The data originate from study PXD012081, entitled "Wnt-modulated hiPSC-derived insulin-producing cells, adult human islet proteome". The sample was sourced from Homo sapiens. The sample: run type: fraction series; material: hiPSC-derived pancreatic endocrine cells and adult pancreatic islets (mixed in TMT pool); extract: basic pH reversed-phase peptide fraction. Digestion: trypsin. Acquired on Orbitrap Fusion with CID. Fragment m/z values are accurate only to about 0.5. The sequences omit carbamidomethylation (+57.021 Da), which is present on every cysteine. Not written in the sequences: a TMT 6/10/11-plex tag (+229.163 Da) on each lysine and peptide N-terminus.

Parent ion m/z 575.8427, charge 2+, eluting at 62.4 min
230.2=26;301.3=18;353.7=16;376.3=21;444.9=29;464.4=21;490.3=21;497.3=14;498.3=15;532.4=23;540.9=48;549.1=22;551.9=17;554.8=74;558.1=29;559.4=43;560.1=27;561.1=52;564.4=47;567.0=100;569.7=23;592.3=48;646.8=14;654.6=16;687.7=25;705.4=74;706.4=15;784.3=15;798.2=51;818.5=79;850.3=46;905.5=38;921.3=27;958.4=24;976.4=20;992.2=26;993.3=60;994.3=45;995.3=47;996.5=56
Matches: {"AYQLLSAR": "confident"}
Intensity explained: 37%; Backbone bonds with an ion: 6 of 7; From protein: Solute carrier family 52, riboflavin transporter, member 2 (SLC52A2, Q9HAB3); Species: Homo sapiens; Observed mass: 1149.671 Da; Order not fixed by the main ion series: A7-R8
Assignments:
230.2=26 (?);301.3=18 (b1+);353.7=16 (?);376.3=21 (?);444.9=29 (?);464.4=21 (b2+);490.3=21 (?);497.3=14 (?);498.3=15 (?);532.4=23 (?);540.9=48 (?);549.1=22 (?);551.9=17 (?);554.8=74 (?);558.1=29 (?);559.4=43 (y5+);560.1=27 (?);561.1=52 (?);564.4=47 (a3+);567.0=100 (parent-H2O++);569.7=23 (?);592.3=48 (b3+);646.8=14 (?);654.6=16 (?);687.7=25 (?);705.4=74 (b4+);706.4=15 (b4+ isotope);784.3=15 (?);798.2=51 (?);818.5=79 (b5+);850.3=46 (y7+);905.5=38 (b6+);921.3=27 (?);958.4=24 (?);976.4=20 (?);992.2=26 (?);993.3=60 (?);994.3=45 (?);995.3=47 (?);996.5=56 (?)